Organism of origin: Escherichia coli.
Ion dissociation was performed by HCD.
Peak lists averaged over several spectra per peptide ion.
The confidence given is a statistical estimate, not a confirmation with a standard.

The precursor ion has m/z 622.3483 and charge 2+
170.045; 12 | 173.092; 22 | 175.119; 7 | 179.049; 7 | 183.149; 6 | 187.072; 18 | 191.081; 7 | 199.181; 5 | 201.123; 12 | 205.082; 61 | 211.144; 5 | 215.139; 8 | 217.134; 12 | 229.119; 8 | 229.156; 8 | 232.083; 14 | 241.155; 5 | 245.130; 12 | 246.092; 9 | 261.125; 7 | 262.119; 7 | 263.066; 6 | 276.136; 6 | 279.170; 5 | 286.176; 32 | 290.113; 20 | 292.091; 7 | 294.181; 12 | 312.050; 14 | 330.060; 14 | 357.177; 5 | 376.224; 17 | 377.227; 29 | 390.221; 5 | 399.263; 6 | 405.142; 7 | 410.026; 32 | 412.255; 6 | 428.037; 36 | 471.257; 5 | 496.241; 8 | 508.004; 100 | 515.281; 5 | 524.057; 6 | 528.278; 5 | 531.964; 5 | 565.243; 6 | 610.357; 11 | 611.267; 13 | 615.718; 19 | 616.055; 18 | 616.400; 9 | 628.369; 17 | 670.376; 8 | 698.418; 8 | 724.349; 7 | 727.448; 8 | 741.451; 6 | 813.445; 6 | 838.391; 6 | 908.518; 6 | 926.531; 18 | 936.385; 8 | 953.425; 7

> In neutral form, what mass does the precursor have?
1242.682 Da, obtained as 2 × (m/z − 1.00728).

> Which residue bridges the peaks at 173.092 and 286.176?
The gap is 113.084, which matches leucine or isoleucine (L/I), residue mass 113.084.

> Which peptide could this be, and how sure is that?
TALITGALQGIGE
Est. probability: 0.99

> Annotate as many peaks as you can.
y2 = 205.082; b3 = 286.176; b2 = 173.092; y2-H2O = 187.072; b10 = 926.531; b7 = 628.369; b7-H2O = 610.357; b8 = 741.451; b10-H2O = 908.518; b4 = 399.263; internal LQGI = 412.255; y4-H2O = 357.177

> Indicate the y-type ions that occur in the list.
y2.

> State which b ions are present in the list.
b2, b3, b4, b7, b8 and b10.

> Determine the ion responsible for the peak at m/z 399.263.
The identity of the m/z 399.263 peak is b4: the first 4 residues (TALI), charge 1+.